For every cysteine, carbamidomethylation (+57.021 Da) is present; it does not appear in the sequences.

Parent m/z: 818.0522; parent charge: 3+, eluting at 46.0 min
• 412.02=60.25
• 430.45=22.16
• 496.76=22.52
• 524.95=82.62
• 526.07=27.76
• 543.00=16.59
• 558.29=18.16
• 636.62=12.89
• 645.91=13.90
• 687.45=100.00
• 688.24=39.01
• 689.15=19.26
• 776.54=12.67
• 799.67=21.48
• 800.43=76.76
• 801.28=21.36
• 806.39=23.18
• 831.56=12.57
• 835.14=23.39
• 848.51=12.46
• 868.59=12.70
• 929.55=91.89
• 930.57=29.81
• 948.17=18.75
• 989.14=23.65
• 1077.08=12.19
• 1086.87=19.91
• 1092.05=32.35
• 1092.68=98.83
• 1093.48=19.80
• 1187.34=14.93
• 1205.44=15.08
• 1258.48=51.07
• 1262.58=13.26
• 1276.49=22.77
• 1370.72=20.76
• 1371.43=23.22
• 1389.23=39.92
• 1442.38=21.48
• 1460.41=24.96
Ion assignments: 831.56: y7 | 1276.49: y11 | 848.51: b8 | 989.14: b18^2
Possible peptides:
1) FSDPNESASQIMNEAINQTLSR (prob. 60%)
2) another sequence or form (prob. 40%)
Measured neutral mass: 2451.135 Da

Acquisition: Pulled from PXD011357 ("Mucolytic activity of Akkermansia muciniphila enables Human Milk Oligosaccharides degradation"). The sample is from Akkermansia muciniphila ATCC BAA-835. The study asks whether Akkermansia muciniphila can grow on human milk and degrade human milk oligosaccharides using its mucin-degrading enzymes. Label-free proteomics compared cells grown in basal medium with purified mucin (15 h) against cells grown with 10% human milk (48 h), with 4 biological replicates each and each gel lane cut into three slices. Experimental condition: strain: Muc T (ATCC BAA-835); material: cells; genotype: wild type; medium: basal medium with 0.5% purified mucin; time: 15 h. The digest was prepared with trypsin. MS instrument: LTQ Orbitrap | fragmentation: CID. Low-resolution MS/MS; allow 0.5 m/z on fragment masses.